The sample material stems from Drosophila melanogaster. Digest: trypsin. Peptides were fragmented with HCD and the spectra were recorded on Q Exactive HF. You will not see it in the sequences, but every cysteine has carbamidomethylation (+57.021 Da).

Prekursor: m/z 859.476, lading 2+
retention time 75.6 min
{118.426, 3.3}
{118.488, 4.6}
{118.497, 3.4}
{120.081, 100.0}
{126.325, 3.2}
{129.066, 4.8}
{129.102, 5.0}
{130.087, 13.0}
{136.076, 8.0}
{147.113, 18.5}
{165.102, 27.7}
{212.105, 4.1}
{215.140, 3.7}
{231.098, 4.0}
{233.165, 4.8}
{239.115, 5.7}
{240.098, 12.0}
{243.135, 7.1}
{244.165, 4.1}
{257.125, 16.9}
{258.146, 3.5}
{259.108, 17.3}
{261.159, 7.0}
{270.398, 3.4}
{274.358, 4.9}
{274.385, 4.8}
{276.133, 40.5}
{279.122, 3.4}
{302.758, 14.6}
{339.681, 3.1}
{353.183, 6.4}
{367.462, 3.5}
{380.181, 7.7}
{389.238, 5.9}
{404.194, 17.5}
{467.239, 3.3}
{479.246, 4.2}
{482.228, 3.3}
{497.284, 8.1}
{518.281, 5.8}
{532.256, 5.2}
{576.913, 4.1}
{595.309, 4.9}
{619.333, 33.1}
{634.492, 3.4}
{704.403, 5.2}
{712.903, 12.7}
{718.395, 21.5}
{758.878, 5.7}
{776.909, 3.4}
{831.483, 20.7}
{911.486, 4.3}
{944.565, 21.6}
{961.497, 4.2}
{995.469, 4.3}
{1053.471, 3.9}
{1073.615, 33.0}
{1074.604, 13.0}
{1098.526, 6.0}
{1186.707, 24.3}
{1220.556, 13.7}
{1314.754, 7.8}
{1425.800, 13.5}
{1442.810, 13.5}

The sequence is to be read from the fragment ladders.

In neutral form, the 2+ precursor at m/z 859.476 has a mass of 1716.937 Da.

y ladder, starting at 19.018 for water plus a proton, read from the C-terminus:
y1 147.113: +128.095 = K
y3 389.238: +242.125 = a gap (could be E + L/I, or K + N, in either order)
y4 518.281: +129.043 = E
y5 619.333: +101.052 = T
y6 718.395: +99.062 = V
y7 831.483: +113.088 = L/I
y8 944.565: +113.082 = L/I
y9 1073.615: +129.050 = E
y10 1186.707: +113.092 = L/I
y11 1314.754: +128.047 = Q
Remaining mass between the last y ion and MH+: 403.19 = unidentified residues

From the N-terminus, the b series, with one proton (1.007) as its origin:
b2 276.133: +275.126 = a gap (could be F + Q, or K + M(+15.99), in either order)
b3 404.194: +128.061 = Q
b4 532.256: +128.062 = Q
b? 1442.810: +910.554 = unidentified residues
Gap from the last b ion to MH+ - H2O: 257.12 = a gap (could be A + W, or E + K, in either order)

Across the two ladders, b 1442.810 to the complement of y 389.238: 113.10 = L/I
Across the two ladders, b 1442.810 to the complement of y 147.113: 129.03 = E

These steps get as far as [gap 275.126]QQLELLVTELEK, leaving the gaps open. Leu and Ile weigh the same, so both are written L.

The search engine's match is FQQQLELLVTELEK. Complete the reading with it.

275.126 Da is FQ, whose residues add up to 275.127.
Its calculated mass is 1716.930 Da, and the precursor gives 1716.937.

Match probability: 99%
What each peak is: 120.08 is immonium F, 129.10 is y1-H2O, 130.09 is y1-NH3, 147.11 is y1, 215.14 is LE-CO internal, 231.10 is TE internal, 243.14 is LE internal, 257.13 is QQ internal, 258.15 is y2-H2O, 259.11 is b2-NH3, 276.13 is b2, 389.24 is y3, 404.19 is b3, 518.28 is y4, 532.26 is b4, 619.33 is y5, 712.90 is y12-H2O++, 718.40 is y6, 831.48 is y7, 944.57 is y8, 1073.62 is y9, 1186.71 is y10, 1314.75 is y11, 1425.80 is y12-NH3, 1442.81 is b12